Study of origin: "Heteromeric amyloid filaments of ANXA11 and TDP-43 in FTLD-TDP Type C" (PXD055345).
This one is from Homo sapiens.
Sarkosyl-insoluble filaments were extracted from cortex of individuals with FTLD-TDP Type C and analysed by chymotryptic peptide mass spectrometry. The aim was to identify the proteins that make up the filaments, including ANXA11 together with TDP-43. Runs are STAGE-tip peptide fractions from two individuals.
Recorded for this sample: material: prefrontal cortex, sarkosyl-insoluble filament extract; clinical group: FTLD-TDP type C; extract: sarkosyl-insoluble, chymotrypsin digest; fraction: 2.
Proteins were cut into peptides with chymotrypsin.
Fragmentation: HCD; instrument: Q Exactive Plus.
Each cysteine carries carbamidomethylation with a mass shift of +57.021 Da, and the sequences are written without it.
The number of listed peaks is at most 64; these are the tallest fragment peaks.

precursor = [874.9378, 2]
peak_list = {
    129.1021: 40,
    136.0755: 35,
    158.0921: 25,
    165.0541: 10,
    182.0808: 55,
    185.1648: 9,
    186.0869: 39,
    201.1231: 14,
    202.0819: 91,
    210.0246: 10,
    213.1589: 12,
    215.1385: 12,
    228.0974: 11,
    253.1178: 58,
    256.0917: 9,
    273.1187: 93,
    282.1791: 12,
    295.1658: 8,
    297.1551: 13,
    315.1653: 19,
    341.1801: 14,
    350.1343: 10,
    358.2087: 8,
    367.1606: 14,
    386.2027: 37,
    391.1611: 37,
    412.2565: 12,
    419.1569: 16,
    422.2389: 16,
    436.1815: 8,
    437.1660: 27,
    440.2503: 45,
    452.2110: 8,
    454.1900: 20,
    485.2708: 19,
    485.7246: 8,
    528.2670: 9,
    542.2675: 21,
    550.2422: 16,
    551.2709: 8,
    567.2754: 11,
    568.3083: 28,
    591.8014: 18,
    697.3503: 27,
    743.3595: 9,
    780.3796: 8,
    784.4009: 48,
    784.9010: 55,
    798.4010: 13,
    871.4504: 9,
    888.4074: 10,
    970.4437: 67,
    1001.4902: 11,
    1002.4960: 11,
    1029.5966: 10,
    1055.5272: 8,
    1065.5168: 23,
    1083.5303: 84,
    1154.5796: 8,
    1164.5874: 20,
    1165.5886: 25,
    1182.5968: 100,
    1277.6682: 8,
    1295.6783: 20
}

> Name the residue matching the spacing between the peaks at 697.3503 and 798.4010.
The two peaks differ by 101.0507; this matches threonine (T), residue mass 101.0477.

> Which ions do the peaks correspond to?
136.08 is imm. Y | 158.09 is int NA-CO | 182.08 is y1 | 185.16 is int IV-CO | 186.09 is int NA | 201.12 is int IS | 202.08 is int SN | 213.16 is int IV | 253.12 is y2 | 273.12 is int SNA | 297.16 is int ISN-H2O | 315.17 is int ISN | 341.18 is b3 | 350.13 is y3-NH3 | 367.16 is y3 | 386.20 is int ISNA | 412.26 is a4 | 422.24 is b4-H2O | 436.18 is y4-H2O | 437.17 is y4-NH3 | 440.25 is b4 | 454.19 is y4 | 485.27 is int KVQE | 485.72 is b9^2 | 542.27 is b10^2 | 567.28 is y5 | 568.31 is b5 | 591.80 is b11^2 | 697.35 is b6 | 780.38 is b7-H2O | 784.40 is b15^2 | 784.90 is b15^2+i | 798.40 is b7 | 970.44 is b9 | 1055.53 is a10 | 1065.52 is b10-H2O | 1083.53 is b10 | 1164.59 is b11-H2O | 1165.59 is b11-H2O+i | 1182.60 is b11 | 1277.67 is b12-H2O | 1295.68 is b12

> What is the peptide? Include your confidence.
- (-17.03)-QTKVQETGDIVISNAY, probability 0.99

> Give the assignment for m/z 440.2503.
Ion: b4. m/z: 440.2503. Corresponds to the first 4 residues (QTKV), charge 1+.